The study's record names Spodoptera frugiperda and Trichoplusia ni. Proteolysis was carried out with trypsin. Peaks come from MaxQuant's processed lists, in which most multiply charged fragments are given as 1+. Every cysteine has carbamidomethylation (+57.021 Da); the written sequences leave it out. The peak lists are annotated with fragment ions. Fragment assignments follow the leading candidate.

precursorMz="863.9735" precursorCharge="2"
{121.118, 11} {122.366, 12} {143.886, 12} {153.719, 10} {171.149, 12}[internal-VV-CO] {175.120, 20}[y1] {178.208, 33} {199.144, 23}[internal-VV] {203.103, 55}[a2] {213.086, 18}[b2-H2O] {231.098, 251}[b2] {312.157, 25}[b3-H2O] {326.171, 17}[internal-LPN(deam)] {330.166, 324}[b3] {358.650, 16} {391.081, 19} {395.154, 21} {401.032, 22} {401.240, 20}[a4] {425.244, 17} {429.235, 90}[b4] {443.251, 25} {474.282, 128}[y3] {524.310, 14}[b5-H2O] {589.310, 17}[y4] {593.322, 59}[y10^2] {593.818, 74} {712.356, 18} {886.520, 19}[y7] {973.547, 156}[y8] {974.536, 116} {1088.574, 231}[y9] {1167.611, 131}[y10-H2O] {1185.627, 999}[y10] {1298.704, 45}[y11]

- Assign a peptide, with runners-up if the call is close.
  TEVVLPN(deam)SLAIDWLR (confidence 98%)

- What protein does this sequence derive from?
  Nidogen-1 isoform X1 (LOC113497286, A0A7E5VWB2, Trichoplusia ni), residues 1475 to 1489.

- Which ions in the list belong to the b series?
  b2, b3 and b4.

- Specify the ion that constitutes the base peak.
  It is y10 at m/z 1185.627: the last 10 residues (PNSLAIDWLR), charge 1+.

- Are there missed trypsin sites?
  None were missed.